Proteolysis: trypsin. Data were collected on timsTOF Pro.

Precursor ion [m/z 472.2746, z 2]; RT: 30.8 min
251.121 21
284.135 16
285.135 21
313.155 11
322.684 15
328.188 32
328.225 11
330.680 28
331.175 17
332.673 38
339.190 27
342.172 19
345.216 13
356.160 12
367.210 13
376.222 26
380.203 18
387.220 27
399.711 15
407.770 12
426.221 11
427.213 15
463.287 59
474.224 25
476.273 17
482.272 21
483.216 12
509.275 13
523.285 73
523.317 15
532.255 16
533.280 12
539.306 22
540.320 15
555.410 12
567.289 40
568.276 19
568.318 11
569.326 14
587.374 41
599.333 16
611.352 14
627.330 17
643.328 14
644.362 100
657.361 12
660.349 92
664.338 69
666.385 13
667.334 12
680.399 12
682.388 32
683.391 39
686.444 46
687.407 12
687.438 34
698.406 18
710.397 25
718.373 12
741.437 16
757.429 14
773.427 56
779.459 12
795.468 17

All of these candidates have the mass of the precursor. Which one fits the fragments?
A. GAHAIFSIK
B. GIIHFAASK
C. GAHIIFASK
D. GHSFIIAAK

Selected: B, GIIHFAASK.

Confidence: almost certain
Identified fragments:
  330.680 y6++
  376.222 y4
  387.220 y7++
  523.285 y5
  568.318 b5
  643.328 y6-NH3
  660.349 y6
  710.397 b7
  773.427 y7